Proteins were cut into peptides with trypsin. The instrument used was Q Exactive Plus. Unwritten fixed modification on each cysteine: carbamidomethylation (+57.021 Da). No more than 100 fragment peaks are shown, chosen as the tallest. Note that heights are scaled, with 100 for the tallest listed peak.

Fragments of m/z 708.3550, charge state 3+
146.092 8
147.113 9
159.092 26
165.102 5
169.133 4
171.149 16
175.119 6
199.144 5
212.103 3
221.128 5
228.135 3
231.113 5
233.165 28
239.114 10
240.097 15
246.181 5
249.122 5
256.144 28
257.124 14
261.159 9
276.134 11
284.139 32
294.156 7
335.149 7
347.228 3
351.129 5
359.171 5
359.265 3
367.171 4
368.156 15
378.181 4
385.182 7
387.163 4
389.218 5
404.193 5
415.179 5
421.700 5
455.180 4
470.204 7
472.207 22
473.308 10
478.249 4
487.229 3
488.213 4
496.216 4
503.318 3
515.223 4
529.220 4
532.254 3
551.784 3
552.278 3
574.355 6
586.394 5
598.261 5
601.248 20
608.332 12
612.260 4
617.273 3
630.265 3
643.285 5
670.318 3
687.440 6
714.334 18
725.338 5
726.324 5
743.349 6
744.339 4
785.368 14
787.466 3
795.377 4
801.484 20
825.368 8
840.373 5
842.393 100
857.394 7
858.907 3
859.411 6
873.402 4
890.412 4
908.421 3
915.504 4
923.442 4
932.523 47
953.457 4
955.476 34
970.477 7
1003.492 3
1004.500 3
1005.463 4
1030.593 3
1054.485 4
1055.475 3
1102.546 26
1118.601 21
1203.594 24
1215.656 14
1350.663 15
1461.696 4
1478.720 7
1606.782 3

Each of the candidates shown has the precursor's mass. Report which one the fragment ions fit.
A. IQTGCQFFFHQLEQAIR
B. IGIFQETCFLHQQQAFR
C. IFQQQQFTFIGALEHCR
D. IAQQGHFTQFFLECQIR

Best fit: C

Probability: 99%
Peak labels: y1+ at 175.119 | int FT-CO at 221.128 | int FT-H2O at 231.113 | a2+ at 233.165 | int FT at 249.122 | int QQ at 257.124 | b2+ at 261.159 | int FQ at 276.134 | y2+ at 335.149 | int QQQ at 385.182 | b3+ at 389.218 | int FQQ at 404.193 | y7++ at 421.700 | y3-NH3+ at 455.180 | y3+ at 472.207 | int FQQQ at 532.254 | y4+ at 601.248 | y5+ at 714.334 | y6+ at 785.368 | y13-NH3++ at 795.377 | y7-NH3+ at 825.368 | y7+ at 842.393 | y14-NH3++ at 859.411 | y15-NH3++ at 923.442 | y8+ at 955.476 | b8-H2O+ at 1003.492 | b8-H2O+ M+1 at 1004.500 | y9+ at 1102.546 | y10+ at 1203.594 | y11+ at 1350.663 | y12-NH3+ at 1461.696 | y12+ at 1478.720 | y13+ at 1606.782